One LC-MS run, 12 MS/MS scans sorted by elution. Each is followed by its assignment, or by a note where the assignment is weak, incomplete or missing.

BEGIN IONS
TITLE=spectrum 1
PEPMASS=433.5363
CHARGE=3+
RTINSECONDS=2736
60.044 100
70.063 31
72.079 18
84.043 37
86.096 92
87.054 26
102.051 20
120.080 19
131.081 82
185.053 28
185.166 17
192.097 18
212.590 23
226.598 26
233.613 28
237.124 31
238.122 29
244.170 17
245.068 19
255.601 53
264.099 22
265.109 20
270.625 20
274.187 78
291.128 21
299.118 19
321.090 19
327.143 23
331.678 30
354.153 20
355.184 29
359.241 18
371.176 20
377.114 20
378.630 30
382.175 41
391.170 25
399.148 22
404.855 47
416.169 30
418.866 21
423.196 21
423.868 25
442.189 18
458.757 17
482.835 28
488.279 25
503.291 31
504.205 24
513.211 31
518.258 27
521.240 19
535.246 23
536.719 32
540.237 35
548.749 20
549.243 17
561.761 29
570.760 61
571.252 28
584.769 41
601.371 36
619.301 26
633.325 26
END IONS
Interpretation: SAALEVATEDVR, carrying a calcium ion in place of two protons (+37.947 Da) at an undetermined site (confidence 0.25)
Interpreted peaks: 60.04 (a1); 72.08 (imm(V)); 84.04 (imm(E-H2O)); 86.10 (imm(L/I)); 131.08 (a2); 274.19 (y2); 518.26 (y4); 535.25 (y9++); 561.76 (y10-H2O++); 570.76 (y10++); 619.30 (y5)

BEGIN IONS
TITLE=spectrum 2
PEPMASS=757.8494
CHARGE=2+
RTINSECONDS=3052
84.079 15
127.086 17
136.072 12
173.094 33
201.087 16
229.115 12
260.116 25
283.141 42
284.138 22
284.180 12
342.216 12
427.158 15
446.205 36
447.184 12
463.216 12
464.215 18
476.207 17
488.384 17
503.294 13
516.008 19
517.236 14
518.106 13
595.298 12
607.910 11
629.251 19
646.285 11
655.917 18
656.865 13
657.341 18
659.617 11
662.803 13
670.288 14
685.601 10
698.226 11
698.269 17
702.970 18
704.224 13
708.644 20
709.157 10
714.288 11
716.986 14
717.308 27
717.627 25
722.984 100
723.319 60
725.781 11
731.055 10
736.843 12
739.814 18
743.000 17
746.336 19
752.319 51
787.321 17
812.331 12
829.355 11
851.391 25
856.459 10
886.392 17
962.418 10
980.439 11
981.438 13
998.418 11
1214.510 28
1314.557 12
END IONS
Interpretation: EK[+43.0058]YAEVFEGDER (confidence 0.75); or [+43.0058]-EKYAEVFEGDER (confidence 0.10)
These differ only in where the modification sits.
Interpreted peaks (top candidate): 283.14 (b2-H2O); 446.21 (b3-H2O); 447.18 (b3-NH3); 463.22 (YAEV internal); 464.22 (b3); 476.21 (y4); 517.24 (b4-H2O); 646.29 (b5-H2O); 746.34 (b6-NH3); 752.32 (y6); 851.39 (y7); 962.42 (y8-H2O); 980.44 (y8); 981.44 (y8 isotope); 1214.51 (y10)

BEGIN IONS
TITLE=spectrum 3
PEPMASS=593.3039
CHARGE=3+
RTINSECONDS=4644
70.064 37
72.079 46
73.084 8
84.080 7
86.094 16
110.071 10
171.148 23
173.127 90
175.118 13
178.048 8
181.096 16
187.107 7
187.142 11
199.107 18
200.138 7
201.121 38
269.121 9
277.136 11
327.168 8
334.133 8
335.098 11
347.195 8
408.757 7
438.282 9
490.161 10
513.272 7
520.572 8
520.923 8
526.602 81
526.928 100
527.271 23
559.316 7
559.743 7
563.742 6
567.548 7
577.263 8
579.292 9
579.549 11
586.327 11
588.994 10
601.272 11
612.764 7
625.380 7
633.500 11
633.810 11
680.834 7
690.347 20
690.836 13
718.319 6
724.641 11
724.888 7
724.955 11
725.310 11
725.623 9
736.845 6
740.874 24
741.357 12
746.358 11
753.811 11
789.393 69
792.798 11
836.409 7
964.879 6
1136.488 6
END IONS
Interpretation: SLPTLIVENDDGIVDR, carrying a sodium ion in place of a proton (+21.982 Da) at an undetermined site (confidence 0.35)
Interpreted peaks: 70.06 (imm(P)); 72.08 (imm(V)); 73.08 (imm(V) isotope); 86.09 (imm(L/I)); 173.13 (a2); 175.12 (y1); 201.12 (b2); 559.32 (y5); 577.26 (y10++); 625.38 (b6); 633.81 (y11++); 690.35 (y12++); 740.87 (y13++); 789.39 (y14++); 1136.49 (y10-NH3)

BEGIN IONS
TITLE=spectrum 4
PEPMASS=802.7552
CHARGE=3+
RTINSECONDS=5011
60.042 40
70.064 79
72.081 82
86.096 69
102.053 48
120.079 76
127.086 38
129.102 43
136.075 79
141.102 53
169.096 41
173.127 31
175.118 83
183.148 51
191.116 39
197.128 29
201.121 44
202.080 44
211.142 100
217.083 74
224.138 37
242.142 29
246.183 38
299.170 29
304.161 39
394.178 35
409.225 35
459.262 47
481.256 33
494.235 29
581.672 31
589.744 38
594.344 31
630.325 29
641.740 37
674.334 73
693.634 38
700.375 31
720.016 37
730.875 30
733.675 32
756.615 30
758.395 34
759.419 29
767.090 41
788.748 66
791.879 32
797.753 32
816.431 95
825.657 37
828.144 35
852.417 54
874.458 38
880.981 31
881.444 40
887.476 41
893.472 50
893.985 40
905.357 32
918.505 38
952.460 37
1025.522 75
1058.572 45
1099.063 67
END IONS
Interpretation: FAEVTVAVQLPAEYAGSGQAQIR as its M+1 isotope (confidence 0.65)
Interpreted peaks: 70.06 (imm(P)); 72.08 (imm(V)); 86.10 (imm(L/I)); 120.08 (imm(F)); 136.08 (imm(Y)); 175.12 (y1); 191.12 (a2); 202.08 (GSG internal); 299.17 (AVQ internal); 674.33 (y13++); 700.38 (b7-H2O); 730.88 (y14++); 759.42 (y7); 816.43 (y8); 887.48 (y9); 1058.57 (b10)

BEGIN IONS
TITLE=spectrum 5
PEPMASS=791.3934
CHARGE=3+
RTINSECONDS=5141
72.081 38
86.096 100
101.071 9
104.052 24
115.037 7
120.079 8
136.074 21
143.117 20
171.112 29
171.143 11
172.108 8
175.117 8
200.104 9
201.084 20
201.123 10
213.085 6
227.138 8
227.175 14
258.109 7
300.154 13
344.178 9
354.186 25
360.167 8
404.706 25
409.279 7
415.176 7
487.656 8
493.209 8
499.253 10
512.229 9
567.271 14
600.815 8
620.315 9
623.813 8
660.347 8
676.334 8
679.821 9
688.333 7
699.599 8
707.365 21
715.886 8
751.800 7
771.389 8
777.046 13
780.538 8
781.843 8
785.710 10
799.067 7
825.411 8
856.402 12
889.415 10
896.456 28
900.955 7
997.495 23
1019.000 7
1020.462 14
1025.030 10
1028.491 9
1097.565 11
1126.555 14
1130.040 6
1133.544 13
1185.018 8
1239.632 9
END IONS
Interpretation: unassigned

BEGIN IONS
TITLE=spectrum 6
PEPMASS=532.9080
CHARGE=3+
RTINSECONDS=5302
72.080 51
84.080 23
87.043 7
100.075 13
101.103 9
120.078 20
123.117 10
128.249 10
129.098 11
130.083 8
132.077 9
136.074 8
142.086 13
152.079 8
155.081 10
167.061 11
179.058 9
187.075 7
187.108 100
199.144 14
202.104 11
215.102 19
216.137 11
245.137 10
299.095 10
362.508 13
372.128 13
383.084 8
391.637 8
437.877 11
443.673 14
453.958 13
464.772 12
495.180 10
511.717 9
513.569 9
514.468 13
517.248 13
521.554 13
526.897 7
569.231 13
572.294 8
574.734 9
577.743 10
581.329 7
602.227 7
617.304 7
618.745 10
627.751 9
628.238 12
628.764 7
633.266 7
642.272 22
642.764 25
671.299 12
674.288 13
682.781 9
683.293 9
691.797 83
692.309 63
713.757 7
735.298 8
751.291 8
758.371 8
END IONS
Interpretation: no peptide assigned

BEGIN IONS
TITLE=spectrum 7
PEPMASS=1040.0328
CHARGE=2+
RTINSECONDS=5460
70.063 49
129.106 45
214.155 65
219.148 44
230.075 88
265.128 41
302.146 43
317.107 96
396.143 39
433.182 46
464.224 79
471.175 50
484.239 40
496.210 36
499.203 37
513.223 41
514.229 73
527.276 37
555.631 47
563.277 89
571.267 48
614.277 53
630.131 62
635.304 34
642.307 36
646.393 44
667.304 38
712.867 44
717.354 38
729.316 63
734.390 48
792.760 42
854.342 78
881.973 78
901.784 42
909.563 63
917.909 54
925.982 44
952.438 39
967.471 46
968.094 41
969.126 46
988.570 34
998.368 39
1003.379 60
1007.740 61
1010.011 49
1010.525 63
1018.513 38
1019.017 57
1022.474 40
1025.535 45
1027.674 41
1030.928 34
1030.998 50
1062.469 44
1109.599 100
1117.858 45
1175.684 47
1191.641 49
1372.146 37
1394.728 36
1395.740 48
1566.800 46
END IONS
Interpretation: DNSPVTADAVVYIK[+43.0058]VMDAK (confidence 0.70); or DNSPVTADAVVYIKVMDAK[+43.0058] (confidence 0.15)
These differ only in where the modification sits.
Interpreted peaks (top candidate): 70.06 (imm(P)); 230.08 (b2); 317.11 (b3); 396.14 (b4-H2O); 464.22 (y4); 484.24 (PVTAD internal); 496.21 (b5-NH3); 513.22 (b5); 563.28 (y5); 614.28 (b6); 667.30 (b7-H2O); 717.35 (y6-NH3); 734.39 (y6); 854.34 (b9-NH3); 881.97 (y16++); 952.44 (b10-H2O); 1010.53 (y8); 1031.00 (precursor-H2O++); 1109.60 (y9); 1191.64 (y10-NH3); 1394.73 (y12); 1395.74 (y12 isotope); 1566.80 (y14)

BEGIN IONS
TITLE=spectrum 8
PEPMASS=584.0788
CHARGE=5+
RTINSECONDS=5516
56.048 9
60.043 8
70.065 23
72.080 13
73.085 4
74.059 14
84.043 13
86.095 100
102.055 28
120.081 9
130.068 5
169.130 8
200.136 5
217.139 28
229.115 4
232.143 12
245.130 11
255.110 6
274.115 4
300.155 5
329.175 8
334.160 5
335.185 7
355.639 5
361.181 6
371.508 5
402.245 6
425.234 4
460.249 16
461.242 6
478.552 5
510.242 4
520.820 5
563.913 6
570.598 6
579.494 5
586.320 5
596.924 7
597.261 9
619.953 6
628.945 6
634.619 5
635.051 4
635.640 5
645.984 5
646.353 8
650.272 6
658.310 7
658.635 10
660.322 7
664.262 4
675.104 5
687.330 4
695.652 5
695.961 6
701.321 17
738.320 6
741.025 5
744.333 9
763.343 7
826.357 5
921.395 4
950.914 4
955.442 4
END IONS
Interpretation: IMIDLTQEAITGHTYDSLTESVVEGR with a calcium ion in place of two protons (+37.947 Da); the site is not settled (confidence 0.40)
Interpreted peaks: 60.04 (imm(S)); 72.08 (imm(V)); 74.06 (imm(T)); 84.04 (imm(E-H2O)); 86.10 (imm(L/I)); 102.06 (imm(E)); 217.14 (a2); 229.12 (ID internal); 232.14 (y2); 245.13 (b2); 361.18 (y3); 460.25 (y4); 586.32 (b5); 596.92 (y16+++); 597.26 (y16+++ isotope); 634.62 (y17+++); 646.35 (y6); 658.31 (y18+++); 701.32 (y19+++); 738.32 (y13-H2O++)

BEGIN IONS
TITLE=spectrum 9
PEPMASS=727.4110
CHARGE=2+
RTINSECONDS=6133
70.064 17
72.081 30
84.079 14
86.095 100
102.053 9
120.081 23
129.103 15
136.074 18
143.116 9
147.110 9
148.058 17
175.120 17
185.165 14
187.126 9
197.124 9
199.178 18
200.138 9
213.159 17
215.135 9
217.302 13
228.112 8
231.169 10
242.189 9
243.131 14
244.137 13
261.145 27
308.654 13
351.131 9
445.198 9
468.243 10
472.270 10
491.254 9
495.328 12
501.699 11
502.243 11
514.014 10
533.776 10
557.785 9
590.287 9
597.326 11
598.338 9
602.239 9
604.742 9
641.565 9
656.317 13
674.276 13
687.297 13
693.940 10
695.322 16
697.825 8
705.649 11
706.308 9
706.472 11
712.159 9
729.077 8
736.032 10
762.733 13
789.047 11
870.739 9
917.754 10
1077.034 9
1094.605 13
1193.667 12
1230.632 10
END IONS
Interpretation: ELLEDPK[+43.0058]LLVLE (confidence 0.40)
Interpreted peaks: 70.06 (imm(P)); 72.08 (imm(V)); 86.10 (imm(L/I)); 102.05 (a1); 148.06 (y1); 215.14 (a2); 243.13 (b2); 261.15 (y2); 491.25 (b8++); 495.33 (PK[+43.0058]LL internal); 597.33 (b10++); 1094.61 (b9); 1193.67 (b10)

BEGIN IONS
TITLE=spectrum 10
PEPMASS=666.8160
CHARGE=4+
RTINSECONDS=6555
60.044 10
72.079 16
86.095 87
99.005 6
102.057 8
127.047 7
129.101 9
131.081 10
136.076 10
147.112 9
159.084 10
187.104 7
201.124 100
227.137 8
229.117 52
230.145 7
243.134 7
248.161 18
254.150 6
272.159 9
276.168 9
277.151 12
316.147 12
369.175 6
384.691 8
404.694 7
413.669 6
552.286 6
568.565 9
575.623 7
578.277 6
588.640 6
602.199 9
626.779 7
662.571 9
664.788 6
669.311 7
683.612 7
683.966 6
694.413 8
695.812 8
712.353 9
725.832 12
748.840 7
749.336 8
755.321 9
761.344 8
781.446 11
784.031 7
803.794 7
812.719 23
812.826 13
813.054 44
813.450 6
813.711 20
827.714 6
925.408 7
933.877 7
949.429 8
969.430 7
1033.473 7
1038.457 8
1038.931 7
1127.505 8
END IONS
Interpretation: DLSALVQAELDSGLASDC[+57.0215]SGLYITK plus a potassium ion in place of a proton (+37.956 Da), site not determined (confidence 0.40)
Interpreted peaks: 60.04 (imm(S)); 72.08 (imm(V)); 86.10 (imm(L/I)); 129.10 (y1-H2O); 136.08 (imm(Y)); 147.11 (y1); 201.12 (a2); 229.12 (b2); 230.15 (y2-H2O); 243.13 (EL internal); 248.16 (y2); 254.15 (LSA-H2O internal); 272.16 (LSA internal); 316.15 (b3); 369.18 (b4-H2O); 626.78 (y11++); 662.57 (precursor-NH3++++); 694.41 (y6); 755.32 (y14++); 781.45 (y7); 925.41 (y17-NH3++); 969.43 (y18++); 1033.47 (y19++)

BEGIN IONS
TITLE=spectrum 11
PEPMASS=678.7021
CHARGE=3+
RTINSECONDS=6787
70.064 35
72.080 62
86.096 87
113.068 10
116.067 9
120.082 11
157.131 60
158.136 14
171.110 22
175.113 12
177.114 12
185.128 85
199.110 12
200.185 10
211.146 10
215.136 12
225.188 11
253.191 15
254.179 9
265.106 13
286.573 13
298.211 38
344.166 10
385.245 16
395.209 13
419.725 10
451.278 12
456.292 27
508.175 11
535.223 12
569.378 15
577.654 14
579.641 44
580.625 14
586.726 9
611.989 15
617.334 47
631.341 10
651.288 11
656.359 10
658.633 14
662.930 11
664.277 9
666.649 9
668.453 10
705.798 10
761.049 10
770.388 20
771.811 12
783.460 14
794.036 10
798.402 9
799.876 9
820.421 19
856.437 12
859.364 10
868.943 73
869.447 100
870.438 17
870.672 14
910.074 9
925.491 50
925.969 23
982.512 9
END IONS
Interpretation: AILPTAEFDLASDVIAPLR, carrying a sodium ion in place of a proton (+21.982 Da) at an undetermined site (confidence 0.40)
Interpreted peaks: 70.06 (imm(P)); 72.08 (imm(V)); 86.10 (imm(L/I)); 120.08 (imm(F)); 157.13 (a2); 185.13 (b2); 298.21 (b3); 456.29 (y4); 569.38 (y5); 668.45 (y6); 783.46 (y7); 820.42 (y15++); 868.94 (y16++); 869.45 (y16++ isotope); 925.49 (y17++)

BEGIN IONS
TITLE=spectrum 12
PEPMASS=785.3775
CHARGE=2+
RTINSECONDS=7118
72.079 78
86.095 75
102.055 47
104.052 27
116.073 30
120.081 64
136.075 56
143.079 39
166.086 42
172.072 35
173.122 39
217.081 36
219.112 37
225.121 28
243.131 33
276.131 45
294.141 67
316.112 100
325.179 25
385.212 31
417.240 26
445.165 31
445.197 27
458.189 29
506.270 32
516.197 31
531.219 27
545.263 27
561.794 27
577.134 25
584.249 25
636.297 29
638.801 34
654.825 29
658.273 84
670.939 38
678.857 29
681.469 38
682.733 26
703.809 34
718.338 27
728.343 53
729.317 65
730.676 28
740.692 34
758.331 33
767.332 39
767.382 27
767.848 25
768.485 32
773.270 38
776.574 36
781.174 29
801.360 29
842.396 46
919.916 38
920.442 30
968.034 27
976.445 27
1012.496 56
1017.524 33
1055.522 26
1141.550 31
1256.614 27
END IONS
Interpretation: DEALEAVLAAAAEQF with a sodium ion in place of a proton (+21.982 Da) (unlocalised) (confidence 0.90)
Interpreted peaks: 72.08 (imm(V)); 86.10 (imm(L/I)); 102.06 (imm(E)); 120.08 (imm(F)); 166.09 (y1); 217.08 (a2); 276.13 (y2-H2O); 294.14 (y2); 316.11 (b3); 445.17 (y3); 516.20 (y4); 658.27 (y6); 728.34 (b7); 729.32 (y7); 842.40 (y8); 1012.50 (y10); 1141.55 (y11)

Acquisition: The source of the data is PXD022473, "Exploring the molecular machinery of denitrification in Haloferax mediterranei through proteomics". The sample is from Haloferax mediterranei ATCC 33500. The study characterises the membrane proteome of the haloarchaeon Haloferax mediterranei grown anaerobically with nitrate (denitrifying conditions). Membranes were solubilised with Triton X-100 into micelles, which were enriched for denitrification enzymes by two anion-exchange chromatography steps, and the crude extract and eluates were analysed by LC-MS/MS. Sample conditions: strain: R-4 (ATCC 33500); material: membrane fraction (detergent micelles); genotype: wild type; treatment: anaerobic with 50 mM nitrate (denitrifying); time: 6 days anaerobic incubation; medium: 20% salt water with 0.5% yeast extract; extract: Triton X-100 solubilised membrane proteins; method: reversed-phase peptide LC, positive ESI QTOF, Auto MS/MS. For digestion, trypsin was used. Fragmentation = CID.